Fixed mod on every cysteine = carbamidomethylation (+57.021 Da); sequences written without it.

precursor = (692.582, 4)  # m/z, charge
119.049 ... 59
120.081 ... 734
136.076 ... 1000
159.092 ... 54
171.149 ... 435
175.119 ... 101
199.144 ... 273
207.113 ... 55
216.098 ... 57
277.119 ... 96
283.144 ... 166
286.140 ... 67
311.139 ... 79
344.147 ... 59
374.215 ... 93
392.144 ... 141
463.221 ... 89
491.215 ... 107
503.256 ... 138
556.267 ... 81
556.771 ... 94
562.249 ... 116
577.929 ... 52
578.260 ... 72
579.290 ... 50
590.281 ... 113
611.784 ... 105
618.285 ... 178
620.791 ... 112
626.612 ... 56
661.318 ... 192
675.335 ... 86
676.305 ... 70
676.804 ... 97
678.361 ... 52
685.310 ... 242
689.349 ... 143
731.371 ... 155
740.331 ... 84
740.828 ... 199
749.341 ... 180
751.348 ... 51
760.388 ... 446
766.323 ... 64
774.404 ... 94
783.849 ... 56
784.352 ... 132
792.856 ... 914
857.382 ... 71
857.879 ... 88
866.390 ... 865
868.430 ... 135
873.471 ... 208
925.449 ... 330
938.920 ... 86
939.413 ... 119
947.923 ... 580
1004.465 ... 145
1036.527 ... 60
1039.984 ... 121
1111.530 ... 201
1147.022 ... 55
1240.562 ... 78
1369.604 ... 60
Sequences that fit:
1. VVFEDVAIYFSQEEWGHLDEAQR (almost certain)
Elemental formula: C126H179N31O40; Calculated monoisotopic mass: 2766.2926 Da; Share of listed intensity explained: 90%; Bond coverage: 19 of 22; Stretches of unproven order: F3-E4, A21-Q22
Fragment annotation: 120.081 [Imm-F], 136.076 [Imm-Y], 159.092 [Imm-W], 171.149 [a2], 175.119 [y1], 199.144 [b2], 216.098 [internal-SQ], 277.119 [internal-FE], 283.144 [internal-YF-CO], 286.140 [internal-DVA], 311.139 [internal-YF], 344.147 [internal-EDV], 374.215 [y3], 392.144 [internal-FED], 491.215 [internal-VFED], 503.256 [y4], 556.267 [y9^2+], 556.771 [y9^2+ M+1], 577.929 [y14^3+], 578.260 [y14^3+ M+1], 590.281 [b5], 611.784 [y10-H2O^2+], 618.285 [y5], 620.791 [y10^2+], 676.305 [y11-H2O^2+], 676.804 [y11-NH3^2+], 685.310 [y11^2+], 689.349 [b6], 731.371 [y6], 740.331 [y12-H2O^2+], 740.828 [y12-NH3^2+], 749.341 [y12^2+], 760.388 [b7], 783.849 [y13-H2O^2+], 792.856 [y13^2+], 857.382 [y14-H2O^2+], 857.879 [y14-NH3^2+], 866.390 [y14^2+], 868.430 [y7], 873.471 [b8], 925.449 [y8], 938.920 [y15-H2O^2+], 939.413 [y15-NH3^2+], 947.923 [y15^2+], 1004.465 [y16^2+], 1036.527 [b9], 1039.984 [y17^2+], 1111.530 [y9], 1147.022 [y19^2+], 1240.562 [y10], 1369.604 [y11]

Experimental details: Species: Homo sapiens. Experimental condition: strain: U2OS; material: cells; method: Q Exactive HF; fraction: F3. Spectra were acquired by HCD fragmentation.